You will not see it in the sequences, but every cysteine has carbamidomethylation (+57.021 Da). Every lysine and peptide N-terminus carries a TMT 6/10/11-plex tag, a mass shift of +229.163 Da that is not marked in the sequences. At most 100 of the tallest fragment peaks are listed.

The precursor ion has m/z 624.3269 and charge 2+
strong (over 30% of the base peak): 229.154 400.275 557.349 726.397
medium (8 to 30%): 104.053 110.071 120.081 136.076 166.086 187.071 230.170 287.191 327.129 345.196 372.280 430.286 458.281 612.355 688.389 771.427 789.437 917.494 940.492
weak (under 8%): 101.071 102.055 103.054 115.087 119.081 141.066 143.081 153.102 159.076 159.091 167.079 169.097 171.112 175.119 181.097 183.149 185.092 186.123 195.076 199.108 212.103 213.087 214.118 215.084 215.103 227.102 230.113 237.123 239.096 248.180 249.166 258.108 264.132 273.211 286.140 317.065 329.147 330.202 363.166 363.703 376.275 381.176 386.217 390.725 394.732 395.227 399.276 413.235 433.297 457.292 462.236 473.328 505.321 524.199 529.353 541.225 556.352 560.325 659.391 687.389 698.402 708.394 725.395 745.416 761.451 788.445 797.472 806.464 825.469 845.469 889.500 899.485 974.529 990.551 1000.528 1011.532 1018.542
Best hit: GIPDNVDAAF
Confidence in the match: 99%
Modified residues: only the fixed ones; Chemical formula: C53[13C]4H87N12[15N]O18; Mass error: -0.3 ppm; Cleavages seen: 8 of 9; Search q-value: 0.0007; Precursor neutral mass: 1246.639 Da; Cleavage: one end was not made by the enzyme; Order taken from the database: P3-D4
Peak annotations: 166.086 is y1, 237.123 is y2, 287.191 is b1, 400.275 is b2, 612.355 is b4, 726.397 is b5, 825.469 is b6, 940.492 is b7, 1011.532 is b8, 372.280 is a2, 698.402 is a5, 797.472 is a6, 258.108 is DAA internal, 286.140 is VDA internal, 327.129 is PDN internal, 329.147 is DNV internal, 541.225 is PDNVD internal, 120.081 is immonium F, 230.170 is tag ion

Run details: The sample material stems from Canis lupus familiaris. Sample details: material: cerebrospinal fluid. The peptides come from proteins digested with trypsin. What were the spectra measured on? Q Exactive Plus.